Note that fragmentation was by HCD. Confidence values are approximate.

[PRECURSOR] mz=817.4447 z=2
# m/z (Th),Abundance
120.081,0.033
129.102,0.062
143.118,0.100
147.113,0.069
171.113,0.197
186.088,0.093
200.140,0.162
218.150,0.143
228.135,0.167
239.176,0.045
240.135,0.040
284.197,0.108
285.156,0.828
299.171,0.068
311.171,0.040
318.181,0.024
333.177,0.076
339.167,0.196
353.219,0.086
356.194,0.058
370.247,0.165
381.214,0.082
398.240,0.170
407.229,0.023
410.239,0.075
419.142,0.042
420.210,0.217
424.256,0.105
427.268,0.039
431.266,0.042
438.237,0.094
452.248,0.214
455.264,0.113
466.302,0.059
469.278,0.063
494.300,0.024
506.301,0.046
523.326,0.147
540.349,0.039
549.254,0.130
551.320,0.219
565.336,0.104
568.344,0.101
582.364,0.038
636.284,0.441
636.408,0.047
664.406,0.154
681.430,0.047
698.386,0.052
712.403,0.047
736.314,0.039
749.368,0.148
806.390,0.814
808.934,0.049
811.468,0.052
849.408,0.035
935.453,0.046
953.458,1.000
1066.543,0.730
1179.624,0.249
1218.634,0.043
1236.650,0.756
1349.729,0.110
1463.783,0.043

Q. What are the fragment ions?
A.
| m/z | ion |
|---|---|
| 953.458 | y9 |
| 285.156 | b3 |
| 806.390 | y8 |
| 1236.650 | y12 |
| 1066.543 | y10 |
| 636.284 | y6 |
| 1179.624 | y11 |
| 551.320 | b6-17 |
| 420.210 | y4 |
| 171.113 | b2 |
| 398.240 | b4 |
| 228.135 | int(NL) |
| 370.247 | a4 |
| 200.140 | y2-18 |
| 664.406 | b7-17 |
| 749.368 | y7 |
| 218.150 | y2 |
| 549.254 | y5 |
| 455.264 | b5 |
| 1349.729 | y13 |
| 284.197 | int(LGL) |
| 568.344 | b6 |
| 143.118 | a2 |
| 438.237 | b5-17 |
| 186.088 | int(AN) |
| 381.214 | b4-17 |
| 333.177 | y3 |
| 147.113 | y1 |
| 299.171 | int(ANL) |
| 129.102 | y1-18 |
| 356.194 | int(ANLG) |
| 811.468 | b8-17 |
| 808.934 | precursor-17^2+ |
| 681.430 | b7 |
| 935.453 | y9-18 |
| 1463.783 | y14 |
| 1218.634 | y12-18 |
| 419.142 | int(SESD) |
| 431.266 | int(GLLF) |
| 540.349 | a6 |
| 427.268 | a5 |
| 120.081 | imm(F) |
| 318.181 | int(LFG) |

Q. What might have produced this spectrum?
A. VANLGLLFGLSESDAK 99%

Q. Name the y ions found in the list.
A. y1, y2, y3, y4, y5, y6, y7, y8, y9, y10, y11, y12, y13 and y14.

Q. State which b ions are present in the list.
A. b2, b3, b4, b5, b6 and b7.